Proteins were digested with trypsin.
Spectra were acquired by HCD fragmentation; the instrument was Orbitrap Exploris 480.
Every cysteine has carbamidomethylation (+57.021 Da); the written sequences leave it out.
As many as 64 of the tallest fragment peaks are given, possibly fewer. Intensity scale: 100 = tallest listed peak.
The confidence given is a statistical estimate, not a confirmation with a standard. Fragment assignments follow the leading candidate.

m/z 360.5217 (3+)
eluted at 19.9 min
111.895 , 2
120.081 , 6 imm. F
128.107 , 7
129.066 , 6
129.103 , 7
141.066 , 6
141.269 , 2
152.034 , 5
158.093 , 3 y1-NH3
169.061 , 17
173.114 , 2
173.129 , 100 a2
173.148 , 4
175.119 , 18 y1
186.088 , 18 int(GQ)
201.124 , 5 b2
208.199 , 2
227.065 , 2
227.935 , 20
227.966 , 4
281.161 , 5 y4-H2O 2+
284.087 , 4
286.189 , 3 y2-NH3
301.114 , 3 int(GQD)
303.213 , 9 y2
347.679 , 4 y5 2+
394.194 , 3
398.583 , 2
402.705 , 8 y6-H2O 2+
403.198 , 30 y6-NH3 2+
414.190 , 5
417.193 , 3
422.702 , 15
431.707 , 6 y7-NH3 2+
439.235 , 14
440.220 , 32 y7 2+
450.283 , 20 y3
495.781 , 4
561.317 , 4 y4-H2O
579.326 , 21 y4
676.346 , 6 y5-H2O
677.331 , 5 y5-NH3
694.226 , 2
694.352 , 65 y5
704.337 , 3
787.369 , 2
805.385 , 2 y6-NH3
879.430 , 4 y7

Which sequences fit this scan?
SIGQDEFKR (confidence 99%)

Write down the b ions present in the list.
b2.

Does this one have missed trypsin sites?
1 found, after K8.

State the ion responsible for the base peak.
The ion a2 accounts for m/z 173.129: the first 2 residues (SI), charge 1+, minus CO.